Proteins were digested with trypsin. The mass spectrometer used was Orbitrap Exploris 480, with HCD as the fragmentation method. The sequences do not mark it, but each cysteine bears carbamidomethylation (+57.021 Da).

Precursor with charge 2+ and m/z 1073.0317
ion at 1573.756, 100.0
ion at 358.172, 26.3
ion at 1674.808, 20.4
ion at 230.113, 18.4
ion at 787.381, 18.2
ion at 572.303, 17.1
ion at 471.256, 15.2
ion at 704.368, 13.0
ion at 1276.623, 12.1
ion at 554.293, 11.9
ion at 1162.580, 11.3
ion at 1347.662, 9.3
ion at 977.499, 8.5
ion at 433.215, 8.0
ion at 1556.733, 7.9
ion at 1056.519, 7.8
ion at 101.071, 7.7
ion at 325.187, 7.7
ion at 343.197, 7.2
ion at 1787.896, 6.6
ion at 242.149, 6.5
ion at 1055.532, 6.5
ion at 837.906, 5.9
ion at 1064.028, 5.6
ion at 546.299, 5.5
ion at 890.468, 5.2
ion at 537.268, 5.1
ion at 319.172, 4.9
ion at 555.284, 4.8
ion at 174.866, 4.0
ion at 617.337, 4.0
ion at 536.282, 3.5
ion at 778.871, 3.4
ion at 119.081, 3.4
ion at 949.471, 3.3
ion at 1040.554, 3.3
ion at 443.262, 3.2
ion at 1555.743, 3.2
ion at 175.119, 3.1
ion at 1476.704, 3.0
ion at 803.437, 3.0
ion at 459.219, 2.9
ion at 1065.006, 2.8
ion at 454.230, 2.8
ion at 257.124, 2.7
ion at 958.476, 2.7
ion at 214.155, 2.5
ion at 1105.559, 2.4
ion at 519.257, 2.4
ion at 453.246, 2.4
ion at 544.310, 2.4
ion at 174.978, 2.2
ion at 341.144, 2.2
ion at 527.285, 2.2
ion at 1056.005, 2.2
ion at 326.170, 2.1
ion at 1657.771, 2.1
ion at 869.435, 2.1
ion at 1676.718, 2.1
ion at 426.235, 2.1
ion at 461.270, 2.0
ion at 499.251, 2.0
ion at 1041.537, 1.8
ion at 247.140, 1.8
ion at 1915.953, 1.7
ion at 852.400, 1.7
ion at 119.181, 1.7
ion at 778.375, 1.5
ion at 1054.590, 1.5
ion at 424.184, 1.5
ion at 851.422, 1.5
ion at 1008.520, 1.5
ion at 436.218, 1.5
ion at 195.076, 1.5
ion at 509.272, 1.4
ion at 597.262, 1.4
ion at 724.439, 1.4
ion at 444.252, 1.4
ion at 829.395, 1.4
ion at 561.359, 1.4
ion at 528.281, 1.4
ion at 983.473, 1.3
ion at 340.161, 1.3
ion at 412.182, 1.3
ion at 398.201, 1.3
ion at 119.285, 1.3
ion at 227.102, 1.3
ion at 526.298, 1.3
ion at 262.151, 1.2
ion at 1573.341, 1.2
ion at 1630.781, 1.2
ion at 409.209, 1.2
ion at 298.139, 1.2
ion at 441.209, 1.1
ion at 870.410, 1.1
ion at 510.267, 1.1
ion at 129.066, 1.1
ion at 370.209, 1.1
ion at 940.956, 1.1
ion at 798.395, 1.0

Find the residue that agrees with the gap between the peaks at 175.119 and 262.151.
For a gap of 87.032, the match is serine (S), with residue mass 87.032.

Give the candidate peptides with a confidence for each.
1. TQQLTPEANGQSSVSALNGSR (near certain)

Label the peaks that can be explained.
101.071 (imm Q); 175.119 (y1); 214.155 (int QL-CO); 227.102 (int PE); 230.113 (b2); 242.149 (int QL); 257.124 (int QQ); 262.151 (y2); 298.139 (int PEA); 319.172 (y3); 325.187 (int QLT-H2O); 340.161 (b3-H2O); 341.144 (b3-NH3); 343.197 (int QLT); 358.172 (b3); 370.209 (int QQL); 412.182 (int PEAN); 433.215 (y4); 443.262 (a4); 453.246 (b4-H2O); 454.230 (b4-NH3); 471.256 (b4); 544.310 (a5); 546.299 (y5); 554.293 (b5-H2O); 572.303 (b5); 597.262 (int PEANGQ); 617.337 (y6); 704.368 (y7); 778.375 (y16-H2O^2); 778.871 (y16-NH3^2); 787.381 (y16^2); 798.395 (b7); 803.437 (y8); 829.395 (y17-NH3^2); 837.906 (y17^2); 851.422 (b8-H2O); 869.435 (b8); 890.468 (y9); 949.471 (y19-H2O^2); 958.476 (y19^2); 977.499 (y10); 983.473 (b9); 1064.028 (parent-H2O^2); 1105.559 (y11); 1162.580 (y12); 1276.623 (y13); 1347.662 (y14); 1476.704 (y15); 1555.743 (y16-H2O); 1556.733 (y16-NH3); 1573.756 (y16); 1657.771 (y17-NH3); 1674.808 (y17); 1787.896 (y18); 1915.953 (y19)

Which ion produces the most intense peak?
m/z 1573.756 is labelled y16, which refers to the last 16 residues (PEANGQSSVSALNGSR), charge 1+.

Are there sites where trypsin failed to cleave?
No missed sites.